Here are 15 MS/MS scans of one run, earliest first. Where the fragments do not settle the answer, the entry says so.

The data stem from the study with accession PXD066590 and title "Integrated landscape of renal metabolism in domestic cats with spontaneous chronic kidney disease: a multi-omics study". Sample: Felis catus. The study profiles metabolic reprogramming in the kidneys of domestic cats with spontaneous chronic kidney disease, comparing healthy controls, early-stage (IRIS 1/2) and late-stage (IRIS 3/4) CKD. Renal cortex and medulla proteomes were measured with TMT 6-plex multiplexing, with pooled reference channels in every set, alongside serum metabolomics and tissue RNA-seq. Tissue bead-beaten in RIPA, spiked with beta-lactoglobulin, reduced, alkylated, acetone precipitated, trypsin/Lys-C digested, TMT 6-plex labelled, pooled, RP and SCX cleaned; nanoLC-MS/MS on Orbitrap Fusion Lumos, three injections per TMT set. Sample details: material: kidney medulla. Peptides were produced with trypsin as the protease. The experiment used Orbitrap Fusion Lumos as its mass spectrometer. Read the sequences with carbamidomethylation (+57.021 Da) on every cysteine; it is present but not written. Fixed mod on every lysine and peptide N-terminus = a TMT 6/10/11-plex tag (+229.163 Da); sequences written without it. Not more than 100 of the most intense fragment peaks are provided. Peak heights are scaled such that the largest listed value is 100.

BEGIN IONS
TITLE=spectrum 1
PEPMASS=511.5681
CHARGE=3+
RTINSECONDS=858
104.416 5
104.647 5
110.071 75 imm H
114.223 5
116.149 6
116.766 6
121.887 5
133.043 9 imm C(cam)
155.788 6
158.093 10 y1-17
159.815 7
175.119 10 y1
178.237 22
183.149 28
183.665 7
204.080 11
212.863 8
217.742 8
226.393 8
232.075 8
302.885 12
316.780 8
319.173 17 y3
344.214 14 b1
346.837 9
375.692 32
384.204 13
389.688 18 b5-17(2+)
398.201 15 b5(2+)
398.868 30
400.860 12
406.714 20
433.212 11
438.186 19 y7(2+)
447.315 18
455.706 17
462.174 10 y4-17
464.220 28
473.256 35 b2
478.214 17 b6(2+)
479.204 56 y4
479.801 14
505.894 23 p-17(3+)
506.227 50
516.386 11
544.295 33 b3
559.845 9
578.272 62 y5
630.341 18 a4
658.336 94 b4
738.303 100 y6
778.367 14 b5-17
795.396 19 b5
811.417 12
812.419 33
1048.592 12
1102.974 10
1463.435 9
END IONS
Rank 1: NEANHCVCGSR
Estimated probability: 99%
Modified residues: only the fixed ones
Mass error: +0.1 ppm
Matched intensity: 56%
Measured neutral mass: 1531.682 Da

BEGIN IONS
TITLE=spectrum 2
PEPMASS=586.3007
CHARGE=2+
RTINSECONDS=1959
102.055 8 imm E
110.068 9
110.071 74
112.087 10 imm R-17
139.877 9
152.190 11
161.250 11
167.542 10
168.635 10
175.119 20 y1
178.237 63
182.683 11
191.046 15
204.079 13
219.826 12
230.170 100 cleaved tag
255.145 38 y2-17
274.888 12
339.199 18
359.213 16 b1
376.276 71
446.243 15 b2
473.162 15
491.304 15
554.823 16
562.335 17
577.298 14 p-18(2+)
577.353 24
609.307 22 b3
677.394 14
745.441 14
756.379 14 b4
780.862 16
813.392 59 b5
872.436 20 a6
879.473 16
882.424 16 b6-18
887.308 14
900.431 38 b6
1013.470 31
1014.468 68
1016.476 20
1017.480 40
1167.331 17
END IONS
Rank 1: ESYFGSPR
Estimated probability: 99%
Modified residues: only the fixed ones
Mass error: -0.3 ppm
Matched intensity: 36%
Measured neutral mass: 1170.587 Da

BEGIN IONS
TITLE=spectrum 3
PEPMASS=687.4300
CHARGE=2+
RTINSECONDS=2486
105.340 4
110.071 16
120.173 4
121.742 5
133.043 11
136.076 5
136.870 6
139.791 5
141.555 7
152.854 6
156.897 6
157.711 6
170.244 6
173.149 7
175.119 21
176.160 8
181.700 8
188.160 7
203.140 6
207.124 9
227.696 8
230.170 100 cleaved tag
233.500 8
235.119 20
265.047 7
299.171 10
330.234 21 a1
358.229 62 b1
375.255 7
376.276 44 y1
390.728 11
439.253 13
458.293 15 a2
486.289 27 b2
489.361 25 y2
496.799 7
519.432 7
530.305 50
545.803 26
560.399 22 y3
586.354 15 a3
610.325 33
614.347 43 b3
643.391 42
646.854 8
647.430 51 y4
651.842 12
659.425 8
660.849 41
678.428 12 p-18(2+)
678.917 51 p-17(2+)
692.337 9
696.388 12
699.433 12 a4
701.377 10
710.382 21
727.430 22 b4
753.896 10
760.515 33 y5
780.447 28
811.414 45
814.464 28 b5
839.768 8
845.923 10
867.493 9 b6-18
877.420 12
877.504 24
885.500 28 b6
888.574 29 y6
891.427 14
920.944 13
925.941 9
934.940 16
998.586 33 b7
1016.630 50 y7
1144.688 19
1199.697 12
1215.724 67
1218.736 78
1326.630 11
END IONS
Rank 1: QQQLSALK
Estimated probability: 99%
Modified residues: only the fixed ones
Mass error: +0.8 ppm
Matched intensity: 45%
Measured neutral mass: 1372.845 Da

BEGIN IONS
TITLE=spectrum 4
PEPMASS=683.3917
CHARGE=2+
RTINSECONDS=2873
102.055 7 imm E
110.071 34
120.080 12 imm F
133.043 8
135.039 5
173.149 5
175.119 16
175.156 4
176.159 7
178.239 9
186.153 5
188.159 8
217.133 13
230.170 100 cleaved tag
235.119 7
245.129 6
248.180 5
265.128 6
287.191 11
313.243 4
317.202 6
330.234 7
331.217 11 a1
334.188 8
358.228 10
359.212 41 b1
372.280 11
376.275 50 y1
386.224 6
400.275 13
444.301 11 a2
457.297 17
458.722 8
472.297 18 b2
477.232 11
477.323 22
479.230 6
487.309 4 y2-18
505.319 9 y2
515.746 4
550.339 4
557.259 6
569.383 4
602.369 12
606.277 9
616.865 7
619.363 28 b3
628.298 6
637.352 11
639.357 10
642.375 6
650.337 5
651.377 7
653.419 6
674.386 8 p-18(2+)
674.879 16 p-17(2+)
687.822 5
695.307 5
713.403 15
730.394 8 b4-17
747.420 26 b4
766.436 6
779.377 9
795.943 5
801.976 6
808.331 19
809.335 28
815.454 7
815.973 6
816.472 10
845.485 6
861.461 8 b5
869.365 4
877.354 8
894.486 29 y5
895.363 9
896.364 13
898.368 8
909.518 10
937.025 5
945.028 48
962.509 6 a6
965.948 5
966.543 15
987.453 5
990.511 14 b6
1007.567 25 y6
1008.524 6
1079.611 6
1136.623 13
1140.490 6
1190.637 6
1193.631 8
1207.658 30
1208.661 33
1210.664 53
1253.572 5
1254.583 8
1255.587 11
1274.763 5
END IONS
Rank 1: EIFQNEK
Estimated probability: 99%
Modified residues: only the fixed ones
Mass error: -1.3 ppm
Matched intensity: 34%
Measured neutral mass: 1364.769 Da

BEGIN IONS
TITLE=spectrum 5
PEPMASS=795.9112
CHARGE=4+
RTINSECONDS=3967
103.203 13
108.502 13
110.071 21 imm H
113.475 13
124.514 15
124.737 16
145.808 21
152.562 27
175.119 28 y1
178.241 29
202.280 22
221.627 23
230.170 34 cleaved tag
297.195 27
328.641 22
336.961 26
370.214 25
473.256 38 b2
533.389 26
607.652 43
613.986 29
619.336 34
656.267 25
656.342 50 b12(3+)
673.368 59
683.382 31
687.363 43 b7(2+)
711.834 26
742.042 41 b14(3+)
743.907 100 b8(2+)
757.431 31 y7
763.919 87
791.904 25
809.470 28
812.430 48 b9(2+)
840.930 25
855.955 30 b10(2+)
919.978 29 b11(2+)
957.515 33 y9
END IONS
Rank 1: QDNKENWLHSQQQEAEQQAALAR
Estimated probability: 90%
Modified residues: only the fixed ones
Mass error: +1.4 ppm
Matched intensity: 42%
Measured neutral mass: 3179.616 Da

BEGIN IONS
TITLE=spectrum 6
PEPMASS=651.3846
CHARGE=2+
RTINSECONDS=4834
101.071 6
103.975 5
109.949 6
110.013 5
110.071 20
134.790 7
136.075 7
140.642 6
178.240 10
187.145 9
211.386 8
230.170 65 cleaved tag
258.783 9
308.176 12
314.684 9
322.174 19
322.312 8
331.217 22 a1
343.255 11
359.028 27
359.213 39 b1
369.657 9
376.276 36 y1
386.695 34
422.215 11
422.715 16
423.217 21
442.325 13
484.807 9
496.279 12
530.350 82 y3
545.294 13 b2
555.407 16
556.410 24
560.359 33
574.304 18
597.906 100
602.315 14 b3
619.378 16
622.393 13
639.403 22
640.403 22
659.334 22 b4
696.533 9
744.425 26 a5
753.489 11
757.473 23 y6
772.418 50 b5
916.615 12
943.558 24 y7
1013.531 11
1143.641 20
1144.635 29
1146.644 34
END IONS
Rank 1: EWGGLPGK
Estimated probability: 99%
Modified residues: only the fixed ones
Mass error: +0.1 ppm
Matched intensity: 37%
Measured neutral mass: 1300.755 Da

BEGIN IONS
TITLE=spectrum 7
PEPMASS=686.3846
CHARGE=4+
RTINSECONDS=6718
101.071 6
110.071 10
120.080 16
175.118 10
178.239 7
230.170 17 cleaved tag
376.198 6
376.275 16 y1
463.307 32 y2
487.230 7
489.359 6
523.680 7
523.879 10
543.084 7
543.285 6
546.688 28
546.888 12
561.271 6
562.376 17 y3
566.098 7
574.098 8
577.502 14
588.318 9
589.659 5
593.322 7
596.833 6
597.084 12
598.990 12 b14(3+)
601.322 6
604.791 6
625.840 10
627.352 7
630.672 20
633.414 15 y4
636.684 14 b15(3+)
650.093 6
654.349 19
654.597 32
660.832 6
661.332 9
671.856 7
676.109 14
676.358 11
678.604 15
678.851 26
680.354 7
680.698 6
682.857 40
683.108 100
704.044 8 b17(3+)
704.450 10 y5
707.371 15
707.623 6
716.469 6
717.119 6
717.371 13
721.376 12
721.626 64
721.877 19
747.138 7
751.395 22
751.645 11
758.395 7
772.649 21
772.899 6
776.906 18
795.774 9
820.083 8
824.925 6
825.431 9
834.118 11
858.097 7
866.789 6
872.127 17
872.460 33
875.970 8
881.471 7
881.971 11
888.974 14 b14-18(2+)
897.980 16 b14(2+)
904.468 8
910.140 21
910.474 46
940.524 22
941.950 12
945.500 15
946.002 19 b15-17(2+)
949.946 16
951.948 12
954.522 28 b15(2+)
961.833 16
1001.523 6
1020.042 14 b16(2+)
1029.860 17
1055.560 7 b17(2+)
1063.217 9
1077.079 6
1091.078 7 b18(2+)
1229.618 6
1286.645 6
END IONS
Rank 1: REEPEAVLRETGPTLMAAVSK
Estimated probability: 90%
Modified residues: only the fixed ones
Mass error: -2.1 ppm
Matched intensity: 18%
Measured neutral mass: 2741.509 Da

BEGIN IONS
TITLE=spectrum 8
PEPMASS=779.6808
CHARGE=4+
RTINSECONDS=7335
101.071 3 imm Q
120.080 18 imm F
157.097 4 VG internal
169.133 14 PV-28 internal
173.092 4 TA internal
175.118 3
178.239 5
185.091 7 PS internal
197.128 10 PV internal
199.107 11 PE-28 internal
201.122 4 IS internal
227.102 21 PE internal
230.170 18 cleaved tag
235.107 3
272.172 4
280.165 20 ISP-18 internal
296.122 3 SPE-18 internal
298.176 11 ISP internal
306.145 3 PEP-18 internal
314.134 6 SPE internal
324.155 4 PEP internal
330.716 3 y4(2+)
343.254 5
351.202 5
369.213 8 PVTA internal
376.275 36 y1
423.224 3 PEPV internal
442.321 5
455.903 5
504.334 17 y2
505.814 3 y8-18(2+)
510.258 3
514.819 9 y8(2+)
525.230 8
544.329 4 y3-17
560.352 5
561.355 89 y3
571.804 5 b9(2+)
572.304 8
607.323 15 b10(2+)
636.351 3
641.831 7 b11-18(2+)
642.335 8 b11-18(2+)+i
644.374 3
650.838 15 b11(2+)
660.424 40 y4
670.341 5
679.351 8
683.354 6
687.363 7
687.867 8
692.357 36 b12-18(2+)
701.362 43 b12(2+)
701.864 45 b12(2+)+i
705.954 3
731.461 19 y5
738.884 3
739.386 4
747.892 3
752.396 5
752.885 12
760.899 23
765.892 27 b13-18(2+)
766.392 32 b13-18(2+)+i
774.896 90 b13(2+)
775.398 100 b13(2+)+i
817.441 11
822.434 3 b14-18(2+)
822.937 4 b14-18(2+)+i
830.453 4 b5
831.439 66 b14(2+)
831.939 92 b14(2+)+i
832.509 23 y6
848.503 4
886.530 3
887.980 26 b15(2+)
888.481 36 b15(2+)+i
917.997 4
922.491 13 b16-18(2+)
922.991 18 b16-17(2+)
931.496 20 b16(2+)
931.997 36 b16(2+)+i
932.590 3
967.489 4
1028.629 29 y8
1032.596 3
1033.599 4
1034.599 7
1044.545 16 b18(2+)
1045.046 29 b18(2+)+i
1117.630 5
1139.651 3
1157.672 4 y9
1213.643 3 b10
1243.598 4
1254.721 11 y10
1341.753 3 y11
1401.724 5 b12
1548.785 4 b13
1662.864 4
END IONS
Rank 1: SLRDEGPSAASTFIISPEPVTAVGQK
Estimated probability: 99%
Modified residues: only the fixed ones
Mass error: -0.8 ppm
Matched intensity: 86%
Measured neutral mass: 3114.694 Da

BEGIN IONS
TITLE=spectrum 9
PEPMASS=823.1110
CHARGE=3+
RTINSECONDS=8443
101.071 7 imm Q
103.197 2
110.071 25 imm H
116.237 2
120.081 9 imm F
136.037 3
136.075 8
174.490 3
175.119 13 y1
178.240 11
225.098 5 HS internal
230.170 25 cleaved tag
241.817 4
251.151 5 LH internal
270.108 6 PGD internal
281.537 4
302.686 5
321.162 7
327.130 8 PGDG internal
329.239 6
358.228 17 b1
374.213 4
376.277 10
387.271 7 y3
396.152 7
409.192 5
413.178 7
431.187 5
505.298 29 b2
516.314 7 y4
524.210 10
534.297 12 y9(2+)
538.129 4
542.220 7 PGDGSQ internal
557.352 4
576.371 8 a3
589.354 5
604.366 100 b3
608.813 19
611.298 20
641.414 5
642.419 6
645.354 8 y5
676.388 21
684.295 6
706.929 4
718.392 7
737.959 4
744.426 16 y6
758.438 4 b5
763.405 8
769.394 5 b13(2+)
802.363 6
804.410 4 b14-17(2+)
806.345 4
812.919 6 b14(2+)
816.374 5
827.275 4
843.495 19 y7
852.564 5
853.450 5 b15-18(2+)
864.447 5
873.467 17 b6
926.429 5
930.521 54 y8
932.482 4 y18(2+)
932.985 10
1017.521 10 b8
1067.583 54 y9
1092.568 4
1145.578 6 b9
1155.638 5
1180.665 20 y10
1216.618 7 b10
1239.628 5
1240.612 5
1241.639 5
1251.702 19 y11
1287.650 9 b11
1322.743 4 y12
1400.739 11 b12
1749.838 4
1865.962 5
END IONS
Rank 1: QFVPGDGSQAALHSVVEELVR
Estimated probability: 99%
Modified residues: only the fixed ones
Mass error: +1.7 ppm
Matched intensity: 66%
Measured neutral mass: 2466.311 Da

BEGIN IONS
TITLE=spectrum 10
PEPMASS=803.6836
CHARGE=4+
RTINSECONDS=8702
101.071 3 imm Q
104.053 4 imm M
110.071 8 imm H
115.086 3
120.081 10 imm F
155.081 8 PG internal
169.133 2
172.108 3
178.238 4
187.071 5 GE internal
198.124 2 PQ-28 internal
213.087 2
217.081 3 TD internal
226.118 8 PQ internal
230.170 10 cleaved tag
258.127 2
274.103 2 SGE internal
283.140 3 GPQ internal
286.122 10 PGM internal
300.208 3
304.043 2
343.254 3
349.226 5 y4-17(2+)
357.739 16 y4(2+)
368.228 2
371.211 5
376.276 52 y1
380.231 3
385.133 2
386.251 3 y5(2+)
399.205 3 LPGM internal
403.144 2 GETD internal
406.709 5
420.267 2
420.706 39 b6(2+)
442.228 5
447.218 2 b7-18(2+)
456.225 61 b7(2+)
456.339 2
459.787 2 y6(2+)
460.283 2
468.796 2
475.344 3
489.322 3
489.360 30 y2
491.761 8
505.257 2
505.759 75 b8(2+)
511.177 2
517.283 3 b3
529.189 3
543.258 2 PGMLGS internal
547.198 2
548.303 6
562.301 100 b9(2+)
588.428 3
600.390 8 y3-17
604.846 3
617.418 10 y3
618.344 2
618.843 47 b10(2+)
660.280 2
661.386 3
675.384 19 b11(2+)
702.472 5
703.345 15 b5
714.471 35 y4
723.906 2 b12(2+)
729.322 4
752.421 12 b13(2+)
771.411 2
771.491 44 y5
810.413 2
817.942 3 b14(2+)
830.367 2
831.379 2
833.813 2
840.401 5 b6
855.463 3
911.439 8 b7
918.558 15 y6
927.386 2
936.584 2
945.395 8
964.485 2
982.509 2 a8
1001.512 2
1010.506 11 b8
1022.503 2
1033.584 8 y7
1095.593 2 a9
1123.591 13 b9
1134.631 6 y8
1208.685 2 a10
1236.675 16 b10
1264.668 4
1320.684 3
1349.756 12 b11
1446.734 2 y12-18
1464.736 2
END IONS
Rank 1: TGEGEHAVLLLPGMLGSGETDFGPQIK
Estimated probability: 99%
Modified residues: only the fixed ones
Mass error: +1.6 ppm
Matched intensity: 85%
Measured neutral mass: 3210.705 Da

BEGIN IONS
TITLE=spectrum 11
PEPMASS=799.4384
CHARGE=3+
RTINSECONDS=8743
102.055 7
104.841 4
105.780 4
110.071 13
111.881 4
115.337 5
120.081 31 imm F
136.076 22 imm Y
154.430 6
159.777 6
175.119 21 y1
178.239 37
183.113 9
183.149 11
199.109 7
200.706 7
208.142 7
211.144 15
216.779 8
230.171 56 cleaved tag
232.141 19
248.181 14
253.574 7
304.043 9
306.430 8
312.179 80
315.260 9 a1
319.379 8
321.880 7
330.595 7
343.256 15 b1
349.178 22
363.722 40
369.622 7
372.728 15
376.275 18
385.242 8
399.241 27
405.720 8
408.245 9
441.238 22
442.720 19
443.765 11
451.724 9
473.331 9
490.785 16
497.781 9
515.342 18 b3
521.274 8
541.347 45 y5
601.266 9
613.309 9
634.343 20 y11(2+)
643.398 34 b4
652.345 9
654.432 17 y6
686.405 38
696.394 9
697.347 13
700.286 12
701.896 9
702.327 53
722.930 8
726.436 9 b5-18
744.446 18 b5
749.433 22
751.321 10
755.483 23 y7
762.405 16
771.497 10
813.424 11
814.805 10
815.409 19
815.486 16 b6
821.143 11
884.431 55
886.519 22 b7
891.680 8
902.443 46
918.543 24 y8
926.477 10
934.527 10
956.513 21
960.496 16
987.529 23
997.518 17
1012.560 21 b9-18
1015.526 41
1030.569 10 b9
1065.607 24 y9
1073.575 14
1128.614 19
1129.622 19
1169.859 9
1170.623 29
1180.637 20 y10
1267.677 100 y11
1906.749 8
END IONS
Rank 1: LTAQTAAGSVSDFYTLPVGIR
Estimated probability: 99%
Modified residues: only the fixed ones
Mass error: -0.7 ppm
Matched intensity: 33%
Measured neutral mass: 2395.293 Da

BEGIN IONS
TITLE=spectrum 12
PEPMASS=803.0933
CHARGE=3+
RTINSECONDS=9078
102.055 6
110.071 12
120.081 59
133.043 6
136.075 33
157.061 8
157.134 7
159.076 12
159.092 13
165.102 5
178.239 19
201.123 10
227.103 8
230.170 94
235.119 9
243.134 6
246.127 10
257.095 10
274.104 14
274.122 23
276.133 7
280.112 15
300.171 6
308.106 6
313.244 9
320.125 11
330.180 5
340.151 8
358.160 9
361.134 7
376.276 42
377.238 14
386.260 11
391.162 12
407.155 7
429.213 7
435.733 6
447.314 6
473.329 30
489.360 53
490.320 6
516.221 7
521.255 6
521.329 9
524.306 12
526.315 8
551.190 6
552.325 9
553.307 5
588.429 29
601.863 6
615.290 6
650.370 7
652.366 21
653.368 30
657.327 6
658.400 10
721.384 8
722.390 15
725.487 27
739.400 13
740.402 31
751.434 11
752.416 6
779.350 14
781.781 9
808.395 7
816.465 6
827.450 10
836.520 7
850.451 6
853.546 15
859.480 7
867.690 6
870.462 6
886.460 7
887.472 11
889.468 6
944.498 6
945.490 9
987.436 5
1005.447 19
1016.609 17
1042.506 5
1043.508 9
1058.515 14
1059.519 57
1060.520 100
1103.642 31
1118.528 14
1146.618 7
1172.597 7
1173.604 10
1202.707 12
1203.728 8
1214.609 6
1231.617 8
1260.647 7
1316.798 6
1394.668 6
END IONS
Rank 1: unidentified
Measured neutral mass: 2406.258 Da

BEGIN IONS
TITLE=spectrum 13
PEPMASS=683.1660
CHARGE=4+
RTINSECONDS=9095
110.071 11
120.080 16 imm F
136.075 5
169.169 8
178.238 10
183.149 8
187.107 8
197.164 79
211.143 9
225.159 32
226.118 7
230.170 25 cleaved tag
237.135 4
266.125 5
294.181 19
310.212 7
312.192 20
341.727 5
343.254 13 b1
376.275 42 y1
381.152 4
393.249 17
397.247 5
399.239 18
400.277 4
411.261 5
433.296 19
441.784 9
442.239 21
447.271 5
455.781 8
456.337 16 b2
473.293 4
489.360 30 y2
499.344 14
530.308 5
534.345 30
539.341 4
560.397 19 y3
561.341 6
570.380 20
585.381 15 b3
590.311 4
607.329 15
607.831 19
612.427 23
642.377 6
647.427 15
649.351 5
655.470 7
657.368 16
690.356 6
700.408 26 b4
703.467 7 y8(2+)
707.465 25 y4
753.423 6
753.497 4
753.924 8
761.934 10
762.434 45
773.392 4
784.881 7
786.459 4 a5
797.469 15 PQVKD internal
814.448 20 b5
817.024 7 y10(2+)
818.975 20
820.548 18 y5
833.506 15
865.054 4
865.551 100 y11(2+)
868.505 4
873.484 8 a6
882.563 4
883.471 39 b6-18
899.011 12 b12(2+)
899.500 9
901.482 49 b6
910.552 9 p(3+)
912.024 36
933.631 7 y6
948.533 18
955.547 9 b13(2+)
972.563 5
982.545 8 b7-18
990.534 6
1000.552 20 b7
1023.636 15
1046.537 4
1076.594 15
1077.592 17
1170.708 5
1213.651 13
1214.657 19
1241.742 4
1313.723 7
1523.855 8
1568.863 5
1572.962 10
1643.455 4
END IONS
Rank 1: ILEDNSVPQVKDIIFAIK
Estimated probability: 99%
Modified residues: only the fixed ones
Mass error: +0.1 ppm
Matched intensity: 39%
Measured neutral mass: 2728.635 Da

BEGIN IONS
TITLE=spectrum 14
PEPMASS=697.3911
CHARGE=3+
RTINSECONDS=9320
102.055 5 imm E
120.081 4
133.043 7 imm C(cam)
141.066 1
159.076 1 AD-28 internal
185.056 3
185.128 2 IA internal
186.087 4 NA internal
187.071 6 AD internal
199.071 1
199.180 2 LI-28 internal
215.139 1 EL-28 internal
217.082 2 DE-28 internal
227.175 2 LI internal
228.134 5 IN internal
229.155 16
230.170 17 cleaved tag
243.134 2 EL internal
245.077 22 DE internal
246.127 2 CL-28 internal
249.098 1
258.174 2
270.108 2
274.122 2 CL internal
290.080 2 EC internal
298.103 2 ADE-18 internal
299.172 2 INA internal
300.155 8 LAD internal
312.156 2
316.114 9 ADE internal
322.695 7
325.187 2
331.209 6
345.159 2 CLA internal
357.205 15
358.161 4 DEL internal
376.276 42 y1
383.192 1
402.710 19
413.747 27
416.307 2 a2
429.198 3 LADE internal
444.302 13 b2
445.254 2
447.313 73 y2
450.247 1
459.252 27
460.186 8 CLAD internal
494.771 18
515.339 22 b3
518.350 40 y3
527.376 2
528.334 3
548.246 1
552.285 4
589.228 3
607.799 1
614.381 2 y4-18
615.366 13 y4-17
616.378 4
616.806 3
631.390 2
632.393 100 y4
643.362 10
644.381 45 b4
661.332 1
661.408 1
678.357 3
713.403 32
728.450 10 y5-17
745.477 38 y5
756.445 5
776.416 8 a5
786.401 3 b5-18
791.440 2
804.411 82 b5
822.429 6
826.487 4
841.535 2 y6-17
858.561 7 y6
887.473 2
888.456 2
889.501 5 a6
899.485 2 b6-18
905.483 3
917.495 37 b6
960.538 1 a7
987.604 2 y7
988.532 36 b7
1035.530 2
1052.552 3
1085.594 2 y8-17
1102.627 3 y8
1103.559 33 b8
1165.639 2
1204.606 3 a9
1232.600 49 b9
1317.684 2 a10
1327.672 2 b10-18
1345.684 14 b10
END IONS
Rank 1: TIAECLADELINAAK
Estimated probability: 99%
Modified residues: only the fixed ones
Mass error: +0.9 ppm
Matched intensity: 76%
Measured neutral mass: 2089.151 Da

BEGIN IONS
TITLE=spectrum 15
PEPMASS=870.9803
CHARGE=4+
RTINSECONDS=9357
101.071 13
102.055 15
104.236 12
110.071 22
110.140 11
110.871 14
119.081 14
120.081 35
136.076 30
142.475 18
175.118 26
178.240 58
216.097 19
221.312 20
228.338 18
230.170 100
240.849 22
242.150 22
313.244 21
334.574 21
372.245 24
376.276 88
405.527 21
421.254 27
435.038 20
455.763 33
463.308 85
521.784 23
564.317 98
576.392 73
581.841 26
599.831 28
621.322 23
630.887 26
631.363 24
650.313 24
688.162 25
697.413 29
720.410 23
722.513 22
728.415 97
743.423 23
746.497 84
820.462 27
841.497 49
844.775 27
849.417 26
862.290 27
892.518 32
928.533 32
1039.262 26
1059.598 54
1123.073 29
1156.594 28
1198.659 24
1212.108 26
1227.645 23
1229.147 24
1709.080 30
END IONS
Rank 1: no peptide assigned
Measured neutral mass: 3479.892 Da